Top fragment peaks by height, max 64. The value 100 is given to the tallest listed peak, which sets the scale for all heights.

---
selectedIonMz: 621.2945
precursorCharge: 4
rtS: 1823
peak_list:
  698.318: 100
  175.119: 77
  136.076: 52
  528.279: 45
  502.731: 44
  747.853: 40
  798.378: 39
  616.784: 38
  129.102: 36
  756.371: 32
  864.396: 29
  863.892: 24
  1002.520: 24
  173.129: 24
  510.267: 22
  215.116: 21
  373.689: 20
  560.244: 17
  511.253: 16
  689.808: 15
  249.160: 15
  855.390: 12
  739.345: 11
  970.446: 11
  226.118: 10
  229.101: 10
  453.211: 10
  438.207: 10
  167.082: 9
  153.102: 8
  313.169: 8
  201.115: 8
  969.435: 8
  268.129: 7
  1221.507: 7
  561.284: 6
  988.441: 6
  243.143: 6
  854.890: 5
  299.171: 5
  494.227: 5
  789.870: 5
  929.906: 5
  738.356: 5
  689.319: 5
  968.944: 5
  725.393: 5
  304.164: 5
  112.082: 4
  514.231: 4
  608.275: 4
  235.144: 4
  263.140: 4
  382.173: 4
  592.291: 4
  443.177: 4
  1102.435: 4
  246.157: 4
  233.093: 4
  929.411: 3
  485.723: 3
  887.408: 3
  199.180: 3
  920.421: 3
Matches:
  KNPSTPMMTVYLDEEHRYDR	99%
Mods: none
Formula: C106H164N30O35S2
Calculated mass: 2481.1417 Da
From protein: DNA-directed RNA polymerase subunit Rpo1C (rpo1C, Q8U0M5)
Neutral mass: 2481.149 Da
Order taken from the database: K1-N2, P3-T5, H16-R17, Y18-D19
Assigned peaks: immonium Y (136.08) | y1 (175.12) | b2-NH3 (226.12) | int. PM (229.10) | int. MT (233.09) | int. VY-CO (235.14) | b2 (243.14) | int. VY (263.14) | b6-H2O 2+ (304.16) | b6 2+ (313.17) | y5 2+ (373.69) | y6 2+ (438.21) | y3 (453.21) | b9-H2O 2+ (485.72) | y7 2+ (502.73) | b5-H2O (510.27) | b5-NH3 (511.25) | int. PSTPM (514.23) | b5 (528.28) | y8 2+ (560.24) | y4-NH3 (592.29) | y9-NH3 2+ (608.28) | y9 2+ (616.78) | y10-H2O 2+ (689.32) | y10-NH3 2+ (689.81) | y10 2+ (698.32) | b7-H2O (738.36) | b7-NH3 (739.35) | y11 2+ (747.85) | b7 (756.37) | y12-NH3 2+ (789.87) | y12 2+ (798.38) | y13-H2O 2+ (854.89) | y13-NH3 2+ (855.39) | y13 2+ (863.89) | y13 2+ isotope (864.40) | b8 (887.41) | y14-H2O 2+ (920.42) | y14 2+ (929.41) | y14 2+ isotope (929.91) | y15-H2O 2+ (968.94) | y15-NH3 2+ (969.44) | b9-H2O (970.45) | b9 (988.44) | y8-NH3 (1102.44)

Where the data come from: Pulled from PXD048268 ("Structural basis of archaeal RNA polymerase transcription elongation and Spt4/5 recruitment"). The sample originates from Pyrococcus furiosus. Structure-function study of archaeal RNA polymerase and Spt4/5 in Pyrococcus furiosus. Affinity purification-mass spectrometry compared His-tagged RNA polymerase (rpoD-tagged strain) pulldowns with a His-tag-only control strain to identify interacting proteins, four replicates each. His-tag pulldown on MagneHis beads from lysed cells, acetone precipitation, SDS-PAGE with 23 gel slices, in-gel trypsin digestion, C18 nanoLC, Q Exactive HF DDA Top30; Mascot-merged results per lane. Conditions of this sample: material: His-tag affinity eluate from cell lysate; genotype: His-tagged rpoD (RNA polymerase subunit D); treatment: pulldown bait: His-tagged RNA polymerase; time: 12 hours growth; medium: half-strength SME with yeast extract, peptone, pyruvate; setting: 95 °C, anaerobic. Proteolytic enzyme: trypsin. Instrument = Q Exactive HF.